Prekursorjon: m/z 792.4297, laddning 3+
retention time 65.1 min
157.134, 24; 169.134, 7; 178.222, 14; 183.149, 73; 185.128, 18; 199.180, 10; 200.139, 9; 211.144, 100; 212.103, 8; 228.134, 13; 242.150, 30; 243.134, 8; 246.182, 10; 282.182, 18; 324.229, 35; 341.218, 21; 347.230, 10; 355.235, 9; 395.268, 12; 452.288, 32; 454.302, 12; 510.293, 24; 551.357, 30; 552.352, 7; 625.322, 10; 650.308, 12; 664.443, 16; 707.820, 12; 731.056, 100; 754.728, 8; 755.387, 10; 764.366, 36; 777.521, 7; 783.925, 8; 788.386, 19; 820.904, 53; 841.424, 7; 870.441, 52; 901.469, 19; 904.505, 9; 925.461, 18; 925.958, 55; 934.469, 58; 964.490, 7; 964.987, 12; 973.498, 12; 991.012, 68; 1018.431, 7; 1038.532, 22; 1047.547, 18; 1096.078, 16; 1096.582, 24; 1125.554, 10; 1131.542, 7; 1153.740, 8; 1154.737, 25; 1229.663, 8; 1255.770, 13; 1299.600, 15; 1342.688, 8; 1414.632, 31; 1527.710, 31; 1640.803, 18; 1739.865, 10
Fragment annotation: y2 = 246.182; y3 = 347.230; y4 = 510.293; y5 = 625.322; y6 = 788.386; y7 = 901.469; y8 = 1038.532; y9 = 1125.554; y10 = 1299.600; y10^2+ = 650.308; y11 = 1414.632; y11^2+ = 707.820; y12 = 1527.710; y12^2+ = 764.366; y13 = 1640.803; y13^2+ = 820.904; y14 = 1739.865; y14^2+ = 870.441; y15^2+ = 934.469; y16^2+ = 991.012; y17^2+ = 1047.547; y18^2+ = 1096.078; y18^3+ = 731.056; b2 = 185.128; b3 = 282.182; b4 = 395.268; y15-H2O^2+ = 925.461; y15-NH3^2+ = 925.958; a2 = 157.134; internal PL-CO = 183.149; internal QV-CO = 200.139; internal PL = 211.144; internal QV = 228.134; internal IQ = 242.150; internal PLI = 324.229; internal IQV = 341.218; internal LIQ = 355.235; internal PLIQ = 452.288; internal LIQV = 454.302; internal PLIQV = 551.357; internal PLIQVI = 664.443; y18^2+ isotope = 1096.582
Match: LAPLIQVILDC(pam)SHLYDYTVK
Conf.: 90%
Mods: propionamide on C11 | Elemental formula: C110H175N25O31S | Mass error: +2.8 ppm | Bonds covered: 17 of 19 | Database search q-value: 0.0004 | Source protein: Huntingtin-interacting protein 1 (HIP1, O00291) | Species: Homo sapiens | Neutral mass: 2374.267 Da | Stretches of unproven order: L1-A2, V19-K20

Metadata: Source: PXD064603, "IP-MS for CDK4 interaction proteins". Taxon: Homo sapiens. Sample conditions: strain: HEK-293T; material: cells; genotype: Flag-CDK4 overexpression; treatment: anti-Flag immunoprecipitation; time: 48 h after transfection; extract: Flag M2-agarose pull-down, SDS-PAGE. Proteolytic enzyme: trypsin. Instrument and fragmentation method: Orbitrap Fusion Lumos, HCD.